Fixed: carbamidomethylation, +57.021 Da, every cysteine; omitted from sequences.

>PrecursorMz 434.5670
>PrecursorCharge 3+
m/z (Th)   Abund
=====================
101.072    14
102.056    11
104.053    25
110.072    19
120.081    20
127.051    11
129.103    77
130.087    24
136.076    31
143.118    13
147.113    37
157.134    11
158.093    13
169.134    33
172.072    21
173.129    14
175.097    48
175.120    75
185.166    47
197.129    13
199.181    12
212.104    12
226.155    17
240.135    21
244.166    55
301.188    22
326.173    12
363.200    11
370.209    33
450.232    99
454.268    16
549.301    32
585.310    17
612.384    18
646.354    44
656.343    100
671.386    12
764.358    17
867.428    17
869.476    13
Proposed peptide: KPEVMAPVSSTR (0.99)
Modified residues: none; Precursor mass error: -1.3 ppm; Matched intensity: 41%; Bonds covered: 8 of 11; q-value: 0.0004; Measured neutral mass: 1300.679 Da
Fragment annotation: b6 at 656.343, y4 at 450.232, y1 at 175.120, y6 at 646.354, y5 at 549.301, M immonium at 104.053, b2 at 226.155, b5 at 585.310, b4 at 454.268, y1-NH3 at 158.093, int PEV at 326.173, y3 at 363.200, E immonium at 102.056

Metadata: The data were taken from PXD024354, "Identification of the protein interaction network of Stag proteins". Organism: Homo sapiens. Recorded for this sample: strain: HCT116 RAD21-mAID-mClover OsTIR1; material: chromatin-bound protein immunoprecipitate. The proteins were cleaved with trypsin. Analysis was carried out on Q Exactive. Processing: isotope clusters collapsed and converted to charge 1; other peaks left as measured.